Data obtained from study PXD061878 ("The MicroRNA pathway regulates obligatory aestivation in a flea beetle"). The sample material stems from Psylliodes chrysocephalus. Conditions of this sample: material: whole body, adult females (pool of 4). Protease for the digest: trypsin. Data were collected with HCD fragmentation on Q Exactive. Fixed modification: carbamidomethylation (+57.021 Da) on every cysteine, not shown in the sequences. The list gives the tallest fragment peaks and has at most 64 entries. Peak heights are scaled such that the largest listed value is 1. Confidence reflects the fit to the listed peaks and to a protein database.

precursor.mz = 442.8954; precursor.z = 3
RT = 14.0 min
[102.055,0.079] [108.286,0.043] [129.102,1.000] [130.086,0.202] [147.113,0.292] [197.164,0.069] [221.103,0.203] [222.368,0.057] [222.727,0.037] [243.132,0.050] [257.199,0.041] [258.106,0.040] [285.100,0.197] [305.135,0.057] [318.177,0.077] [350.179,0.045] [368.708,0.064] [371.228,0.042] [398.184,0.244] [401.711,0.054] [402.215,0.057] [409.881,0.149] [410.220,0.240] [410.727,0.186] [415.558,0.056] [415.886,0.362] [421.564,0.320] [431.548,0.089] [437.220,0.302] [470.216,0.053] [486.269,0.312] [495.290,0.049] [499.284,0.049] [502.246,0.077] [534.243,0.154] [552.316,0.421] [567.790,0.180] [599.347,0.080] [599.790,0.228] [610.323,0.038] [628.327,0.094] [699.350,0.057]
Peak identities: imm E (102.055); y1-H2O (129.102); y1-NH3 (130.086); y1 (147.113); y2-H2O (257.199); y6-CH4SO(2+) (318.177); y6(2+) (350.179); b3 (371.228); prec-CH4SO(3+) (421.564); prec-NH3(3+) (437.220); y8-NH3(2+) (470.216); y4 (495.290); b4 (499.284); y9-H2O(2+) (534.243); y5 (552.316); y10-CH4SO(2+) (567.790); y10(2+) (599.790); b5-H2O (610.323); b5 (628.327); y6 (699.350)
Suggested sequence: KLEQEM(ox)GGYKK
Chance of being right: 99%
Chemical formula: C57H95N15O19S | Monoisotopic mass: 1325.6649 Da | Precursor error: -0.4 ppm | Intensity explained: 58% | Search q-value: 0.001 | Protein: Myosin heavy chain, muscle (PSYICH_LOCUS1747, A0A9P0CBR1) | Location: 939-949 | Precursor neutral mass: 1325.664 Da | Stretches of unproven order: L2-E3, G8-K10